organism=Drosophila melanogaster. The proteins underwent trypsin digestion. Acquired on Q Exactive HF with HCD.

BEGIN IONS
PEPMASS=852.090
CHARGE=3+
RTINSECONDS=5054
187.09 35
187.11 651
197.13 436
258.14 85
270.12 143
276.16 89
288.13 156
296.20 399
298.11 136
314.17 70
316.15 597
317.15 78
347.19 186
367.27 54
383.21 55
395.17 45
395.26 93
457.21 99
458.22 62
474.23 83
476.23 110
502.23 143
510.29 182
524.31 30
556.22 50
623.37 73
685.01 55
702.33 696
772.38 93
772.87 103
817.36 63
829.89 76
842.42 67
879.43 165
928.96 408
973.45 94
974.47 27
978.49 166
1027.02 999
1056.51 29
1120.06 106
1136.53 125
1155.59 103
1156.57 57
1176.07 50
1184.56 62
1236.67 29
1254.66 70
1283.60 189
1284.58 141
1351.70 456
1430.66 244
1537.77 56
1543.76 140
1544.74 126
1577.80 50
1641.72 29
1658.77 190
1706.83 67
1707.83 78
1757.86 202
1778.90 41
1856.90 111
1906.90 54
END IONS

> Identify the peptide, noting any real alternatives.
SVEWPVVVDLFFYRDPEEAEK - confident

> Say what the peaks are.
- b2, 187.11
- internal PV, 197.13
- y2-18, 258.14
- y2, 276.16
- internal PVV, 296.20
- internal VVD, 314.17
- b3, 316.15
- y3, 347.19
- internal WPV, 383.21
- internal PVVV, 395.26
- y4-18, 458.22
- a4, 474.23
- y4, 476.23
- b4, 502.23
- internal PVVVD, 510.29
- y6, 702.33
- y12^2+, 772.38
- y7, 817.36
- y13^2+, 829.89
- y14^2+, 879.43
- y15^2+, 928.96
- y8, 973.45
- y16^2+, 978.49
- y17^2+, 1027.02
- y18^2+, 1120.06
- y9, 1136.53
- y19-17^2+, 1176.07
- y19^2+, 1184.56
- y10, 1283.60
- y11, 1430.66
- y12, 1543.76
- y13-17, 1641.72
- y13, 1658.77
- y14, 1757.86
- y15, 1856.90